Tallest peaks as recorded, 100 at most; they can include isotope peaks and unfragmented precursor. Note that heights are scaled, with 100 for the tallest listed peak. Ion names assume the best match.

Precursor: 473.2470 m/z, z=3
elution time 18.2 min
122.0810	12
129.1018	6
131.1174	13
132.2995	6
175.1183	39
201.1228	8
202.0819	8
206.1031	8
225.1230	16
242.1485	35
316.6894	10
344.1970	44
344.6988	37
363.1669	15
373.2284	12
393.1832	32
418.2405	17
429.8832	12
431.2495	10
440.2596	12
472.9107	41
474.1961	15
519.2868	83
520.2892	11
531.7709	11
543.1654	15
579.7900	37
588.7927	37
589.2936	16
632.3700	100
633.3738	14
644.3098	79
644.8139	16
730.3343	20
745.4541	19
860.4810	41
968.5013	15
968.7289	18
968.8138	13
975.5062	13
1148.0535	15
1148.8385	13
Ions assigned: 175.12 = y1; 418.24 = y3; 519.29 = y4; 632.37 = y5; 316.69 = y5++; 745.45 = y6; 373.23 = y6++; 860.48 = y7; 975.51 = y8; 531.77 = y9++; 588.79 = y10++; 242.15 = b2; 579.79 = y10-H2O++; 644.31 = y11-NH3++; 225.12 = b2-NH3; 202.08 = int(NS); 520.29 = y4 isotope; 589.29 = y10++ isotope; 633.37 = y5 isotope; 644.81 = y11-NH3++ isotope
Sequence: IQNSDDILTKDR
Probability: 0.99
Elemental formula: C58H100N18O23
Precursor error: -1.2 ppm
Intensity explained: 62%

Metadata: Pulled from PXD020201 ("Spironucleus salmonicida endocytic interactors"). In terms of species, the sample is from Spironucleus salmonicida. Experimental condition: extract: native anti-HA co-immunoprecipitation eluate. Proteins were cut into peptides with trypsin. The mass spectrometer was Orbitrap Fusion Lumos.